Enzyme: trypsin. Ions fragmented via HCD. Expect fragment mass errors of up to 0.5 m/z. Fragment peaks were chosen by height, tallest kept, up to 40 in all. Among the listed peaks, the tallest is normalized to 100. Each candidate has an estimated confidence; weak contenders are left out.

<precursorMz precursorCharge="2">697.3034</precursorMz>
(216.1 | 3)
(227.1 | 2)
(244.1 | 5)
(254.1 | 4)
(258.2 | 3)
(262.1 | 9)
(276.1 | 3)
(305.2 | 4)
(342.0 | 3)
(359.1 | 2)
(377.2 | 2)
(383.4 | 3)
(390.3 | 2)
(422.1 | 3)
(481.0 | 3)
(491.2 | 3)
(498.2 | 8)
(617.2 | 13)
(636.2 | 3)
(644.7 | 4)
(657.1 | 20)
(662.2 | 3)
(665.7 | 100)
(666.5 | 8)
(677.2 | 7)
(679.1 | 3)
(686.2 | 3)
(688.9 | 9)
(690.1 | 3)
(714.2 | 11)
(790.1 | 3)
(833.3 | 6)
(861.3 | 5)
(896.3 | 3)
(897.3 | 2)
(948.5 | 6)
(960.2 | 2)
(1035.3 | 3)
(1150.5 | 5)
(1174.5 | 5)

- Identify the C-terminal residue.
  Arginine (R).

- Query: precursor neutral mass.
  1392.592 Da, i.e. (m/z − 1.00728) × 2.

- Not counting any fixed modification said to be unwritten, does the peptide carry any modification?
  No, none.

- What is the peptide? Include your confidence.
  NEDSSALWNDSR
Match probability: 0.99

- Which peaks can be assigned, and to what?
  262.1 y2; 688.9 p-NH3++; 677.2 y5; 948.5 y8; 1150.5 y10; 861.3 y7; 216.1 a2; 1035.3 y9; 342.0 b3-NH3; 491.2 y4; 227.1 b2-NH3; 377.2 y3

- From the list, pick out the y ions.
  y2, y3, y4, y5, y7, y8, y9 and y10.

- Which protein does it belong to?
  Uncharacterized protein YebA (yebA, P94476), residues 714 to 725.